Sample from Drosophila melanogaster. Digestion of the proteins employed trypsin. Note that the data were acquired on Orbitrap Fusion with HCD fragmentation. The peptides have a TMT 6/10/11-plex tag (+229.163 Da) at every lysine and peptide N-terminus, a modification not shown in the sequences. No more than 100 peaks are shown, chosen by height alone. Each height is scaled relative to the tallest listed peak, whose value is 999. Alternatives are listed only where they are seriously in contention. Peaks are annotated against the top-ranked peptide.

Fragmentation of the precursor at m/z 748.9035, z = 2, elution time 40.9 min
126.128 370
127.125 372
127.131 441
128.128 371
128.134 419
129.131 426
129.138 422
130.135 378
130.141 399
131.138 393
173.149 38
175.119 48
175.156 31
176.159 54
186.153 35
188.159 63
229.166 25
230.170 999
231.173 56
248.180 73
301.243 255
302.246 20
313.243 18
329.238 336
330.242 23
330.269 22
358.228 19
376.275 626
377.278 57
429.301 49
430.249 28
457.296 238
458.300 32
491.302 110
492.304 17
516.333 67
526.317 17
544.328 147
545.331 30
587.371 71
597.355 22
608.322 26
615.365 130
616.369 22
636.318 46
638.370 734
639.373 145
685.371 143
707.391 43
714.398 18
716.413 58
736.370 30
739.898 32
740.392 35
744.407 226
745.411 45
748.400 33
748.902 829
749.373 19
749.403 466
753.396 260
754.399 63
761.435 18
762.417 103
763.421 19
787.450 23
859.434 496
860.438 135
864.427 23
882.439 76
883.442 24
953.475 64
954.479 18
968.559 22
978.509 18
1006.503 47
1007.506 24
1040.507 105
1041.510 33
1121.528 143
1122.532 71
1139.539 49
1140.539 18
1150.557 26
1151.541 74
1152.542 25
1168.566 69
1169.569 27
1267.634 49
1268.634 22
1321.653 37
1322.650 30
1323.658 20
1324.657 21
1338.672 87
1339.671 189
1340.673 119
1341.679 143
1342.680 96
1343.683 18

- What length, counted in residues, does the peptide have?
  It contains 9 residues.

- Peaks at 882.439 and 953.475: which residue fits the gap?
  The residue matching the gap of 71.036 is alanine (A), residue mass 71.037.

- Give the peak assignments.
  230.170 (cleaved tag); 748.902 (p++); 638.370 (y3); 376.275 (y1); 859.434 (b6); 749.403 (p++ iso1); 127.131 (tag reporter); 129.131 (tag reporter); 129.138 (tag reporter); 128.134 (tag reporter); 130.141 (tag reporter); 131.138 (tag reporter); 130.135 (tag reporter); 127.125 (tag reporter); 128.128 (tag reporter); 126.128 (tag reporter); 329.238 (b1); 753.396 (y4); 301.243 (a1); 457.296 (b2); 744.407 (b5); 544.328 (b3); 639.373 (y3 iso1); 1121.528 (b8); 860.438 (b6 iso1); 615.365 (b4); 491.302 (y2); 1040.507 (y7); 882.439 (y5); 1151.541 (y8-NH3); 1122.532 (b8 iso1); 587.371 (a4); 1168.566 (y8); 516.333 (a3); 953.475 (y6); 754.399 (y4 iso1); 716.413 (a5); 377.278 (y1 iso1); 231.173 (cleaved tag iso1); 429.301 (a2); 1006.503 (b7); 745.411 (b5 iso1); 740.392 (p-NH3++); 1041.510 (y7 iso1); 739.898 (p-H2O++); 458.300 (b2 iso1); 545.331 (b3 iso1); 736.370 (y4-NH3); 1169.569 (y8 iso1); 1150.557 (y8-H2O); 1152.542 (y8-NH3 iso1); 883.442 (y5 iso1); 1007.506 (b7 iso1); 330.242 (b1 iso1); 864.427 (y5-H2O); 597.355 (b4-H2O); 616.369 (b4 iso1); 302.246 (a1 iso1); 978.509 (a7); 954.479 (y6 iso1); 526.317 (b3-H2O); 492.304 (y2 iso1)

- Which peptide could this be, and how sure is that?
    VQSAEDFDK (confident, 99%)